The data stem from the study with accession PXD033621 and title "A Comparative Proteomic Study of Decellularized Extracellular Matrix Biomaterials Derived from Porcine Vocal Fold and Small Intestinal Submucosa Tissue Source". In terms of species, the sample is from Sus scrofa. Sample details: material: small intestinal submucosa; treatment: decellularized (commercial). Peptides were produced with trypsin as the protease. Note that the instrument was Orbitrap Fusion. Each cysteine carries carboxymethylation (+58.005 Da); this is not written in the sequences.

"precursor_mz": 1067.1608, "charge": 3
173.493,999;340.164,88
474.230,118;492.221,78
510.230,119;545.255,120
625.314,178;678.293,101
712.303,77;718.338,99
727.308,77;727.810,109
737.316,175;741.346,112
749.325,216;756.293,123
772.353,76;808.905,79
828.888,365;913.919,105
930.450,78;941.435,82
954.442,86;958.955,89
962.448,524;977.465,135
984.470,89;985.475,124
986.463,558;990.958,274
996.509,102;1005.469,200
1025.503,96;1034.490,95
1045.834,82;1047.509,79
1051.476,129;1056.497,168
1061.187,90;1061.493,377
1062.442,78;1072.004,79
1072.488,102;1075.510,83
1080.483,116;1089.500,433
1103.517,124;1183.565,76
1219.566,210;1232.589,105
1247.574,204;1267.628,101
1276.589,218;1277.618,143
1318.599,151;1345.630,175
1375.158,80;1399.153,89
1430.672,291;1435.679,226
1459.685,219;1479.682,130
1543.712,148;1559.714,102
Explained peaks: y4 (474.230) | y6 +GM[+15.9949] (678.293) | y10 (1089.500) | y10++ (545.255) | y12 +GT (1247.574) | y13 +A (1318.599) | y16 +P[+15.9949]GA (1559.714) | y17++ +P (828.888) | y19++ +P[+15.9949]G (913.919) | y20++ +P (962.448) | y21++ +G (990.958) | y24++ +GPA (1103.517) | y29++ (1345.630) | y31++ +P[+15.9949]G (1430.672) | b5 (340.164) | b7 +P[+15.9949]G (510.230) | b13 (1051.476) | b15 +PA (1219.566) | b16 +G (1276.589) | b19 +PP[+15.9949]G (1543.712) | b19++ (772.353) | b23++ (941.435) | b25++ +AG (1005.469) | y10-CH4SO (1025.503) | y10-NH3 (1072.488) | y12-CH4SO (1183.565) | y20-CH4SO++ (930.450) | y21-CH4SO++ (958.955) | b7-H2O (492.221) | precursor-CH4SO+++ (1045.834) | precursor-NH3+++ (1061.493)
Top candidate: GGAGPP[+15.9949]GP[+15.9949]EGGKGPAGPP[+15.9949]GPP[+15.9949]GAAGTP[+15.9949]GLQGM[+15.9949]P[+15.9949]GER, probability 40%
Neutral mass: 3198.461 Da